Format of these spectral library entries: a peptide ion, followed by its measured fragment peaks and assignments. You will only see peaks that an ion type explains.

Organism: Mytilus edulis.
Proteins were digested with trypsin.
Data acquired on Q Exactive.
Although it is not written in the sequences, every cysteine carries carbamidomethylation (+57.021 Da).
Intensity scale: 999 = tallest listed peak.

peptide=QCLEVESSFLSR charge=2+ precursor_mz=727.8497
101.071 151 a_1
102.055 320 imm. E
120.080 796 imm. F
133.043 112 imm. C(cam)
173.128 167 internal LS-CO
175.118 581 y_1
183.112 84 internal LS-H2O
201.122 525 internal LS
215.138 112 internal LE-CO
229.117 180 internal EV
243.132 185 internal LE
271.084 182 b_2-H2O
272.069 679 b_2-NH3
289.095 322 b_2
385.151 323 b_3-NH3
513.209 155 b_4-H2O
514.200 134 b_4-NH3
522.305 124 y_4
609.335 120 y_5
696.365 743 y_6
718.840 761 precursor-H2O 2+
807.403 136 y_7-H2O
825.411 973 y_7
924.479 999 y_8
1036.502 121 y_9-NH3
1053.517 919 y_9
1166.595 669 y_10
1193.539 107 b_10
Estimated confidence: 99%

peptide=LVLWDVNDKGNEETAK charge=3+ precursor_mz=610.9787
129.102 410 y_1-H2O
130.086 221 y_1-NH3
147.112 310 y_1
159.091 278 imm. W
185.164 999 a_2
201.123 132 y_2-NH3
213.160 388 b_2
218.151 81 y_2
319.196 139 y_3
358.169 57 internal NDK
415.196 384 internal LWD
448.245 65 y_4
553.255 76 y_10 2+
602.792 176 y_11 2+
660.306 256 y_12 2+
748.344 513 y_7
753.342 238 y_13 2+
809.889 223 y_14 2+
876.442 175 y_8
991.473 263 y_9
1088.482 135 y_10-NH3
1105.513 168 y_10
1106.518 185 y_10 M+1
1204.576 157 y_11
1302.580 67 y_12-NH3
1319.607 199 y_12
Estimated confidence: 99%

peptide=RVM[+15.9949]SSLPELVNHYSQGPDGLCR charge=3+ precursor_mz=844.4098
175.118 101 y_1
183.114 63 internal SL-H2O
186.087 64 internal QG
201.121 52 internal SL
227.101 117 internal PE
505.252 662 y_4
553.298 107 internal PELVN
626.358 110 b_6-CH4SO
690.361 622 b_6
717.343 112 y_6
770.398 93 b_7-NH3
774.353 369 y_7
823.074 282 precursor-CH4SO 3+
852.458 278 b_8-CH4SO
902.417 253 y_8
916.457 534 b_8
989.443 999 y_9
1029.538 104 b_9
1064.609 136 b_10-CH4SO
1090.535 82 b_20-NH3 2+
1128.592 142 b_10
1152.516 623 y_10
1242.647 328 b_11
1289.575 126 y_11
1403.612 252 y_12
Estimated confidence: 99%

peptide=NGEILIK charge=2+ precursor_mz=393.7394
84.045 106 imm. E-H2O
84.081 351 imm. K-NH3
86.097 999 imm. L/I
87.056 305 a_1
102.055 108 imm. E
129.102 454 y_1-H2O
130.086 266 y_1-NH3
144.076 55 a_2
147.113 536 y_1
155.045 88 b_2-NH3
172.071 93 b_2
242.186 43 y_2-H2O
260.196 291 y_2
300.155 93 internal GEI
301.113 43 b_3
356.215 16 internal EIL
373.280 208 y_3
397.174 35 b_4-NH3
413.238 51 internal GEIL
486.363 280 y_4
597.401 16 y_5-H2O
615.407 15 y_5
672.429 97 y_6
Estimated confidence: 98%

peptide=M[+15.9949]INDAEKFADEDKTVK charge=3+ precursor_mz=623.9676
129.102 771 y_1-H2O
130.086 226 y_1-NH3
147.112 365 y_1
197.128 113 b_2-CH4SO
233.131 999 a_2
246.180 139 y_2
261.126 141 b_2
301.113 252 internal NDA
311.171 42 b_3-CH4SO
329.217 82 y_3-H2O
347.229 213 y_3
426.193 39 b_4-CH4SO
430.154 135 internal NDAE
475.324 249 y_4
497.237 93 b_5-CH4SO
526.765 106 y_9 2+
590.351 179 y_5
590.810 136 y_10 2+
602.635 108 precursor-CH4SO 3+
626.275 126 b_6-CH4SO
690.850 149 y_12 2+
701.385 43 y_6-H2O
719.392 298 y_6
748.365 133 y_13 2+
796.870 86 y_14-NH3 2+
805.386 362 y_14 2+
834.416 520 y_7
887.440 44 y_8-H2O
905.454 686 y_8
1034.506 156 y_9-H2O
1052.522 705 y_9
1180.613 174 y_10
Estimated confidence: 99%